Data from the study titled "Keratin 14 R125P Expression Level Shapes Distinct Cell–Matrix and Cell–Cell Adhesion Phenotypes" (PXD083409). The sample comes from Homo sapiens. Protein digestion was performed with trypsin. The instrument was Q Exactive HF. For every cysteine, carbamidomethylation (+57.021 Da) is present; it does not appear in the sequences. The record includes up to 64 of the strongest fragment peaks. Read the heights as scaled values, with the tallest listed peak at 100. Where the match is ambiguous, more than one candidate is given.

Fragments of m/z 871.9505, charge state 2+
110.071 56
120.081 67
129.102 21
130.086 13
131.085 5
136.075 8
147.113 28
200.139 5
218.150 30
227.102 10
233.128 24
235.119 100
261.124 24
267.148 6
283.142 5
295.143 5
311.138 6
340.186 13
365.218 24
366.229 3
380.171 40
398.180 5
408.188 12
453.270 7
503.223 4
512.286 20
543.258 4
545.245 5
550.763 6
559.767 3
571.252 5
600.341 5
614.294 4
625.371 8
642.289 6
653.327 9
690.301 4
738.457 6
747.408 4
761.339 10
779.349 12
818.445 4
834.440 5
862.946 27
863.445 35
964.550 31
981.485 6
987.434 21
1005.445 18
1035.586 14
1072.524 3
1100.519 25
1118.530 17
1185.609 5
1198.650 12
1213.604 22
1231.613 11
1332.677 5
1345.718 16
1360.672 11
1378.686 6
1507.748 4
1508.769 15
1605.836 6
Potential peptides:
1) HPYFYAPELLFFAK [99%]
Mods: none; Calculated monoisotopic mass: 1741.8868 Da; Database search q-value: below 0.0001; Species: Homo sapiens; Order not shown by the fragments: P7-E8
Peak labels:
147.113  y1
218.150  y2
365.218  y3
512.286  y4
625.371  y5
738.457  y6
964.550  y8
1035.586  y9
1198.650  y10
1345.718  y11
1508.769  y12
1605.836  y13
235.119  b2
398.180  b3
545.245  b4
779.349  b6
1005.445  b8
503.223  b8^2+
1118.530  b9
559.767  b9^2+
1231.613  b10
1378.686  b11
129.102  y1-H2O
130.086  y1-NH3
200.139  y2-H2O
380.171  b3-H2O
690.301  b5-H2O
761.339  b6-H2O
987.434  b8-H2O
1100.519  b9-H2O
550.763  b9-H2O^2+
1213.604  b10-H2O
1360.672  b11-H2O
1507.748  b12-H2O
862.946  p-H2O^2+
227.102  PE internal
233.128  PY-CO internal
261.124  PY internal
267.148  FF-CO internal
283.142  YF-CO internal
295.143  FF internal
311.138  YF internal
340.186  PEL internal
408.188  PYF internal
453.270  PELL internal
571.252  PYFY internal
600.341  PELLF internal
642.289  PYFYA internal
747.408  PELLFF internal
110.071  immonium H
120.081  immonium F
136.075  immonium Y
863.445  p-H2O^2+ iso1